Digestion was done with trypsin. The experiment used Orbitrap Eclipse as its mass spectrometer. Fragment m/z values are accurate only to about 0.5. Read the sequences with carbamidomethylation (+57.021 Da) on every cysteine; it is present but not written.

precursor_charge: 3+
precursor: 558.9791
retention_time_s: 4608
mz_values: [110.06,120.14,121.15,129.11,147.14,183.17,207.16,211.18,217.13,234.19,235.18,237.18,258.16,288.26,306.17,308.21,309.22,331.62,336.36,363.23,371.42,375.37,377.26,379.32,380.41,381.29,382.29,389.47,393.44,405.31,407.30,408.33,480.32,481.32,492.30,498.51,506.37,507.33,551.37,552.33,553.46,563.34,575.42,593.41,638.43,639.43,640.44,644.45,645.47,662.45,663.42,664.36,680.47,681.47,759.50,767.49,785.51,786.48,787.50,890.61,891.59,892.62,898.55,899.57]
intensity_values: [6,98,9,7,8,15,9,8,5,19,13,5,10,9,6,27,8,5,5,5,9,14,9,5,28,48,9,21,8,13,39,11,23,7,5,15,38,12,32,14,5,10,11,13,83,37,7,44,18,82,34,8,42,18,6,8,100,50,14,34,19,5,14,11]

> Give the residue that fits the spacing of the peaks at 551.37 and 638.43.
Between the peaks lies a gap of 87.06, matching serine (S), for which the residue mass is 87.03.

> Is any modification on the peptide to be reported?
Modifications to report: none.

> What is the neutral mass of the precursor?
1673.915 Da, calculated as (m/z − 1.00728) × 3.

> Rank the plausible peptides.
AVHVVSSPLFSAVFSK
Estimated confidence: 0.99
Not ruled out: none

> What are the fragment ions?
147.14 (y1), 234.19 (y2), 381.29 (y3), 480.32 (y4), 551.37 (y5), 638.43 (y6), 785.51 (y7), 393.44 (y7++), 898.55 (y8), 498.51 (y9++), 308.21 (b3), 407.30 (b4), 506.37 (b5), 593.41 (b6), 680.47 (b7), 389.47 (b8++), 890.61 (b9), 129.11 (y1-H2O), 217.13 (y2-NH3), 363.23 (y3-H2O), 767.49 (y7-H2O), 575.42 (b6-H2O), 662.45 (b7-H2O), 759.50 (b8-H2O), 380.41 (b8-H2O++), 379.32 (a4), 110.06 (imm H), 120.14 (imm F), 382.29 (y3 iso1), 408.33 (b4 iso1), 481.32 (y4 iso1), 507.33 (b5 iso1), 552.33 (y5 iso1), 639.43 (y6 iso1), 663.42 (b7-H2O iso1), 681.47 (b7 iso1), 786.48 (y7 iso1), 891.59 (b9 iso1)

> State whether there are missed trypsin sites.
It has none.

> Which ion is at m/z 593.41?
Identity of m/z 593.41: b6 - the first 6 residues (AVHVVS), charge 1+.